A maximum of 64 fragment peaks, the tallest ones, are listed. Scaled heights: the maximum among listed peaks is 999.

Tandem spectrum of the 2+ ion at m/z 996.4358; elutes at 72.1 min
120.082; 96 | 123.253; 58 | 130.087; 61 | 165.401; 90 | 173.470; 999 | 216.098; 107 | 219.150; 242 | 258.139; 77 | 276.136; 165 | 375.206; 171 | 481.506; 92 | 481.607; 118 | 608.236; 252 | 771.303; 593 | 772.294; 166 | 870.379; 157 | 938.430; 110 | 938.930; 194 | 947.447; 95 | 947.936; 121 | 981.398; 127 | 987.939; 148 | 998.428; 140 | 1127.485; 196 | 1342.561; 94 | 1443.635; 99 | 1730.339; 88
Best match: VFQSSTSQEQVYNDC(cm)AK
Match confidence: 0.90
Mods: carboxymethylation on C15
Elemental formula: C83H126N22O33S
Explained intensity: 55%
Protein match: Kinesin-1 heavy chain (KIF5B, P33176)
Organism: Homo sapiens
Measured neutral mass: 1990.857 Da
Order not shown by the fragments: V1-Q3, S7-Q8, N13-K17
Fragment annotation:
120.082: Imm-F
130.087: y1-NH3
216.098: internal QS
219.150: a2
276.136: internal FQ
375.206: b3
608.236: y5
771.303: y6
870.379: y7
981.398: y8-NH3
987.939: precursor-NH3++
998.428: y8
1127.485: y9
1342.561: y11
1443.635: y12

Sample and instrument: The sample was obtained from Homo sapiens. Sample conditions: material: immortalized podocytes, streptavidin pulldown; treatment: BioID bait Rac1; genotype: wild type. The protease used was trypsin. Mass spectrometer: Orbitrap Fusion.